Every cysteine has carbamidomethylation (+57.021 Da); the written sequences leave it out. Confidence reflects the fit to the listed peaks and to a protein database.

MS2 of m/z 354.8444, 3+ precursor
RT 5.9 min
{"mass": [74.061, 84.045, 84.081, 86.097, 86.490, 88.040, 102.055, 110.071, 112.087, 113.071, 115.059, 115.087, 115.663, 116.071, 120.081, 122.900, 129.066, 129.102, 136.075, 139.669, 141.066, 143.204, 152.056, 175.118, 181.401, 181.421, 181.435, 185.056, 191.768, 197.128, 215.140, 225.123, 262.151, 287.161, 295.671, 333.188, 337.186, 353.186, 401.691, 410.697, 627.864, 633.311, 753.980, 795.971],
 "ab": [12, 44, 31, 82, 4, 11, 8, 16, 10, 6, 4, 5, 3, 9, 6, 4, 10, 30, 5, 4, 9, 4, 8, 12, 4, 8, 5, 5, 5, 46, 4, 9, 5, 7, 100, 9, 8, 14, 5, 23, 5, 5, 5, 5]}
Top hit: ELDDTRASR (0.99)
Formula: C41H71N15O18
Bonds covered: 6 of 8
From protein: Myosin-9 (Myh9, Q8VDD5)
Taxon: Mus musculus
Neutral mass: 1061.511 Da
Ion assignments: 295.671 -> y5^2 | 86.097 -> imm(L/I) | 84.045 -> imm(E-18) | 410.697 -> y7^2 | 353.186 -> y6^2 | 175.118 -> y1 | 74.061 -> imm(T) | 88.040 -> imm(D) | 112.087 -> imm(R-17) | 225.123 -> b2-18 | 333.188 -> y3 | 102.055 -> a1 | 287.161 -> y5-17^2 | 262.151 -> y2 | 401.691 -> y7-18^2 | 215.140 -> a2

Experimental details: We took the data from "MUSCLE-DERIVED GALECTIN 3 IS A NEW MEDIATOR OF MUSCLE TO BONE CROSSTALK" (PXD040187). Source organism: Mus musculus. For digestion, trypsin was used. For these measurements the instrument was Q Exactive.